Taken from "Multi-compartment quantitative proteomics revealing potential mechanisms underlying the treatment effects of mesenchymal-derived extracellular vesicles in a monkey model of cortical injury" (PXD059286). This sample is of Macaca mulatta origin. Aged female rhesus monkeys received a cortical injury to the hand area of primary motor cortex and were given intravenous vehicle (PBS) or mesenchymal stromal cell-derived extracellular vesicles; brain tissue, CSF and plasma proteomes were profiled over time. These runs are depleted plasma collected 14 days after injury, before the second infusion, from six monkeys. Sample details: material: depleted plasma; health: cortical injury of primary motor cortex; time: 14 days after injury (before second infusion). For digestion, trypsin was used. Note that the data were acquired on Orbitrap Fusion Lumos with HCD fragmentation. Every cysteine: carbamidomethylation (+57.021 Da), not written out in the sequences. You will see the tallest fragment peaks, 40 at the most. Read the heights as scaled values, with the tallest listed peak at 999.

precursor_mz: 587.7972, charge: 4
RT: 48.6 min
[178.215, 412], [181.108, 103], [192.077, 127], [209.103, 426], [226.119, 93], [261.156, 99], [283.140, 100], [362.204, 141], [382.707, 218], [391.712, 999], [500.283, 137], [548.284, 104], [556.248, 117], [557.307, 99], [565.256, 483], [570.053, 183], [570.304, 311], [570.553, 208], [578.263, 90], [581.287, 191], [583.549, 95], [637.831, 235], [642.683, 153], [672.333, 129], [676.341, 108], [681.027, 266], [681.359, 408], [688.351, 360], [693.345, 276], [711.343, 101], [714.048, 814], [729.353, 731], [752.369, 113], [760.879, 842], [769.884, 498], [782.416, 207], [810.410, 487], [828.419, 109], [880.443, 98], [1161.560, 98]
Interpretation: unassigned
Measured neutral mass: 2347.160 Da